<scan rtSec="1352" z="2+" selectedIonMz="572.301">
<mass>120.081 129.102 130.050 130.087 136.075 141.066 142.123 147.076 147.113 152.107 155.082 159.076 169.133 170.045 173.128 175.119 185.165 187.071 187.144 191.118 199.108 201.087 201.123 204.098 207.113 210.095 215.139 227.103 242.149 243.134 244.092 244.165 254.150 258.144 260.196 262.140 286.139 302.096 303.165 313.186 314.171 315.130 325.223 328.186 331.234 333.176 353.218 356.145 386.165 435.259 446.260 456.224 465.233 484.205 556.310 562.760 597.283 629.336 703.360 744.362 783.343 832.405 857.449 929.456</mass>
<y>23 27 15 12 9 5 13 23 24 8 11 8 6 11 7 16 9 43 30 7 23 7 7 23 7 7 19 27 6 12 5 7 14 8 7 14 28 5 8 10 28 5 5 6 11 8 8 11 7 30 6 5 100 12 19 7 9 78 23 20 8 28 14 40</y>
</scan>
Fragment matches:
* 147.113 = y1 +K
* 262.140 = y2 +D
* 333.176 = y3 +A
* 446.260 = y4 +L
* 703.360 = y6 +EQ
* 832.405 = y7 +E
* 929.456 = y8 +P
* 465.233 = y8^2
* 215.139 = b2 +LT
* 129.102 = y1-H2O
* 130.087 = y1-NH3
* 556.310 = y5-H2O
* 456.224 = y8-H2O^2
* 187.144 = a2
* 313.186 = int(QLA)
* 356.145 = int(PEE)
* 484.205 = int(PEEQ)
* 597.283 = int(PEEQL)
Peptide: LTPEEQLADK (prob. 99%)
Modified residues: none
Theoretical neutral mass: 1142.5819 Da
Explained intensity: 38%
Cleavages seen: 7 of 9
Species: Homo sapiens
Termini: one end was not made by the enzyme
Stretches of unproven order: L1-T2, E5-Q6

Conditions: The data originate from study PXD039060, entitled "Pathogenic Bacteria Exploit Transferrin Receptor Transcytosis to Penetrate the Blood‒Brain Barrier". Organism: Homo sapiens. The sample: strain: HBMEC (human brain microvascular endothelial cells). The peptides result from digestion with trypsin. Note that the data were acquired on Q Exactive HF with HCD fragmentation.